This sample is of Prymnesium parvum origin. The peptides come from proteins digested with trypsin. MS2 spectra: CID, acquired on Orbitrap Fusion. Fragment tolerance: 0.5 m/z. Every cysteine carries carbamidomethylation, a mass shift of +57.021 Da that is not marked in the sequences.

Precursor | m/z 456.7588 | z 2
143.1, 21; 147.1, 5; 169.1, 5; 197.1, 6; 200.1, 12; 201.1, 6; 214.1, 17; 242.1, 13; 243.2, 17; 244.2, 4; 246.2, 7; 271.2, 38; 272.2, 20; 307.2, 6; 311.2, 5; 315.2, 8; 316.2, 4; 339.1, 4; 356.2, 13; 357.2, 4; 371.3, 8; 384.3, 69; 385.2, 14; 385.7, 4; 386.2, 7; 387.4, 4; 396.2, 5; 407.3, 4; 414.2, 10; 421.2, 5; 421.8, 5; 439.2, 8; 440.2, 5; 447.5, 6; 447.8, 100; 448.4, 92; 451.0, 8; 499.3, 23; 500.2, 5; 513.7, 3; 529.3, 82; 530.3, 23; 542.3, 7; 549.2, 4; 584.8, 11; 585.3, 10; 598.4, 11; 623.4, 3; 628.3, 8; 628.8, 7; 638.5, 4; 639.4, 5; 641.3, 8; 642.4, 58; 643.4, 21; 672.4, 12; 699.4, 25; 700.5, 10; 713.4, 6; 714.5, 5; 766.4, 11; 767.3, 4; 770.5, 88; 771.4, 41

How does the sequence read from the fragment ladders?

The uncharged mass of the precursor at m/z 456.7588 (2+) is 911.503 Da.

y series, C-terminal end first, starting from the mass of water plus a proton (19.018):
y1 147.1: +128.1 = K/Q
y2 246.2: +99.1 = V
y ion 529.3: +283.1 = a mass that would fit P + W
y ion 642.4: +113.1 = L/I
y ion 713.4: +71.0 = A
y ion 770.5: +57.1 = G
Last y ion to whole peptide (MH+): 142.0 = tentatively A + A

With a proton (1.007) as the starting point, the b ladder from the N-terminus reads:
b2 143.1: +142.1 = tentatively A + A
b3 200.1: +57.0 = G
b4 271.2: +71.1 = A
b5 384.3: +113.1 = L/I
b ion 766.4: +382.1 = a stretch of undetermined residues
How far from the last b ion to MH+ minus water? 128.1 = K/Q

Partial sequence: [142.1]GAL[283.1]V(K/Q). I and L are not distinguished.

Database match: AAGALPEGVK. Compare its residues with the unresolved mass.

Gap 142.1 -> AA (142.074)
Gap 283.1 -> PEG (283.117)
Whole peptide: calculated 911.508 Da, measured 911.503.

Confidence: almost certain, 99%
Matched peaks: 143.1: b2; 147.1: y1; 200.1: b3; 243.2: a4; 246.2: y2; 271.2: b4; 356.2: a5; 384.3: b5; 385.2: b5 13C; 385.7: y8^2; 414.2: y4-H2O; 421.2: y9^2; 447.8: prec-H2O^2; 529.3: y5; 530.3: y5 13C; 642.4: y6; 643.4: y6 13C; 713.4: y7; 766.4: b9; 767.3: b9 13C; 770.5: y8; 771.4: y8 13C